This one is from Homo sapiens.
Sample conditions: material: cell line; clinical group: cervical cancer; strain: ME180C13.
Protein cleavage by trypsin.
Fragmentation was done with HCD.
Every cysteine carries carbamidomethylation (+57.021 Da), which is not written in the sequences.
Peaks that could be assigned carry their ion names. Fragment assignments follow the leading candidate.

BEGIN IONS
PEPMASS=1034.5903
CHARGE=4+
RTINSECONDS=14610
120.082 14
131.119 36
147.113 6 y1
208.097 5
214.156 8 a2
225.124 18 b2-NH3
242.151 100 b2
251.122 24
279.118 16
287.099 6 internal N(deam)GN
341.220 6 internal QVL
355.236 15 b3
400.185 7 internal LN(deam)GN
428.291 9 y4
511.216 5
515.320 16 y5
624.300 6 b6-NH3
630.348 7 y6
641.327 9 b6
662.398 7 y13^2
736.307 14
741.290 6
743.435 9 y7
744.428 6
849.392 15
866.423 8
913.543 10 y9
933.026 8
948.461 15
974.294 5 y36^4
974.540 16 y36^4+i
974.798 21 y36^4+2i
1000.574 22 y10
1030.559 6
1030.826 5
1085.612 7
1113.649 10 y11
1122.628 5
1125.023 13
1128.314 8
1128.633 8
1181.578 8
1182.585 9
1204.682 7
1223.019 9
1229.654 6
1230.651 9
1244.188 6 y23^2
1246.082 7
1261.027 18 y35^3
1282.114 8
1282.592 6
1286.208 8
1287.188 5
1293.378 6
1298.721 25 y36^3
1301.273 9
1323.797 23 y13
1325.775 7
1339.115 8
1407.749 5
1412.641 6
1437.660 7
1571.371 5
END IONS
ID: LQLN(deam)GNLQLELAQVLAQERPKLPEDPLLSGLLDSPALK - 80% or LQLNGN(deam)LQLELAQVLAQERPKLPEDPLLSGLLDSPALK - 10%
The site of the modification is ambiguous.
Protein's organism: Homo sapiens